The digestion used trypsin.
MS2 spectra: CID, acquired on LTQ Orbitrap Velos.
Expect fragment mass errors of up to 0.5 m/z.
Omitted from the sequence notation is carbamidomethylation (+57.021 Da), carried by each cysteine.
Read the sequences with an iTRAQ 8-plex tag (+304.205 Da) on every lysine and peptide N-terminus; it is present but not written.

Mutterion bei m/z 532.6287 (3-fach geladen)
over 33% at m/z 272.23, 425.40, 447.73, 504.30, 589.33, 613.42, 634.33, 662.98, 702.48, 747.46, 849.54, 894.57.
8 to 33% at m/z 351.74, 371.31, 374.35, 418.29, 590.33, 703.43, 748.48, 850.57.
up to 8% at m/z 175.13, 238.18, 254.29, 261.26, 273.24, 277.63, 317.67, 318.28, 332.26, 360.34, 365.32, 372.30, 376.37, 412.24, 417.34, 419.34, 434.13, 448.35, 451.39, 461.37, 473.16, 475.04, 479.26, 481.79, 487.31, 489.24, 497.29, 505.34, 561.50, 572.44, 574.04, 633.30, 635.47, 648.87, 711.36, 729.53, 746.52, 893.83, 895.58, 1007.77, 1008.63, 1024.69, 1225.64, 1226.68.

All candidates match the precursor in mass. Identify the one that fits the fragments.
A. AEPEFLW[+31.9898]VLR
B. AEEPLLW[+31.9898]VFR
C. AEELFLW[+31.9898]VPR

Option C.

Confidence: 90%
Peak annotations: y1 at 175.13; y2-H2O at 254.29; y2 at 272.23; y5++ at 351.74; y3 at 371.31; y3 13C at 372.30; b4++ at 374.35; b1 at 376.37; y6++ at 425.40; b5++ at 447.73; y7++ at 481.79; b2-H2O at 487.31; b6++ at 504.30; y4 at 589.33; y4 13C at 590.33; b7++ at 613.42; b3 at 634.33; b3 13C at 635.47; b8++ at 662.98; y5 at 702.48; y5 13C at 703.43; b4-H2O at 729.53; b4 at 747.46; b4 13C at 748.48; y6 at 849.54; y6 13C at 850.57; b5 at 894.57; b5 13C at 895.58; b6 at 1007.77; b7 at 1225.64; b7 13C at 1226.68